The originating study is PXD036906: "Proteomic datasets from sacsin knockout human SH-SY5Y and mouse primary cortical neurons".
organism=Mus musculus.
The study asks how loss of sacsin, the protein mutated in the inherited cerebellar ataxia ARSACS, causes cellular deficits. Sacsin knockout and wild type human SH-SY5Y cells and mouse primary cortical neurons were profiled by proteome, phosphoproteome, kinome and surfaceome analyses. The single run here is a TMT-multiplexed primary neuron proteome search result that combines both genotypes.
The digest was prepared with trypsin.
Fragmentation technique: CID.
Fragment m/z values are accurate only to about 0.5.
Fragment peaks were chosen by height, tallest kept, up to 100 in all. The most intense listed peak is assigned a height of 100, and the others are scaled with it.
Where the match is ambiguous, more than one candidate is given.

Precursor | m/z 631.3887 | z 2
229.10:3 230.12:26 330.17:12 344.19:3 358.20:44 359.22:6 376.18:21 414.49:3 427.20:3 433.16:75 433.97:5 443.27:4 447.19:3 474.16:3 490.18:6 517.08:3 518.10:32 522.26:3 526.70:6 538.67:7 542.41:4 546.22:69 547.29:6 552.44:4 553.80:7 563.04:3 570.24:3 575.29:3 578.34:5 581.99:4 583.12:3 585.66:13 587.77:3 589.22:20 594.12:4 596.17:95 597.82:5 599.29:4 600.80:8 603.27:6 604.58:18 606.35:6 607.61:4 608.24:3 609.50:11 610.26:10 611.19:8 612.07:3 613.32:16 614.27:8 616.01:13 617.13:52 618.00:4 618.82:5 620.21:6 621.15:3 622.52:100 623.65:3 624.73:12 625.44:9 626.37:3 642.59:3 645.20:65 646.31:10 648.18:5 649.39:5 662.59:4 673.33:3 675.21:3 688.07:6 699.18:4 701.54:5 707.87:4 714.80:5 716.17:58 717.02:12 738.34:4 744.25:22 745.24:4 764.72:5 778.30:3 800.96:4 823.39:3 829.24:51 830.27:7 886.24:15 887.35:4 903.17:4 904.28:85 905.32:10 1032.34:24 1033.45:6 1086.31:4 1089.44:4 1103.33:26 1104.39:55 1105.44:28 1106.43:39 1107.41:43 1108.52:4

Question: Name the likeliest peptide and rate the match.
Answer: {"(tmt)-QC(cam)VVLGK(tmt)": "98%"}

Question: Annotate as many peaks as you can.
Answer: a1 330.17 | b1 or y1-H2O 358.20 | y1 376.18 | y2 433.16 | y2 isotope 433.97 | a2 490.18 | b2 518.10 | y3 546.22 | y3 isotope 547.29 | a3 589.22 | b3 617.13 | b3 isotope 618.00 | precursor-H2O²⁺ 622.52 | y4 645.20 | y4 isotope 646.31 | b4-NH3 699.18 | b4 716.17 | b4 isotope 717.02 | y5 744.25 | y5 isotope 745.24 | b5 829.24 | b5 isotope 830.27 | b6 886.24 | y6 904.28 | y6 isotope 905.32

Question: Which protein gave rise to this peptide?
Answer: Structural maintenance of chromosomes flexible hinge domain-containing protein 1 (Smchd1, Q6P5D8), residues 1899 to 1905; the same sequence is also encoded elsewhere (other genes: 1).

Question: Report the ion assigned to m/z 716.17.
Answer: Assignment for m/z 716.17: b4, i.e. the first 4 residues (QCVV), charge 1+.

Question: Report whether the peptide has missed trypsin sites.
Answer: No site was missed.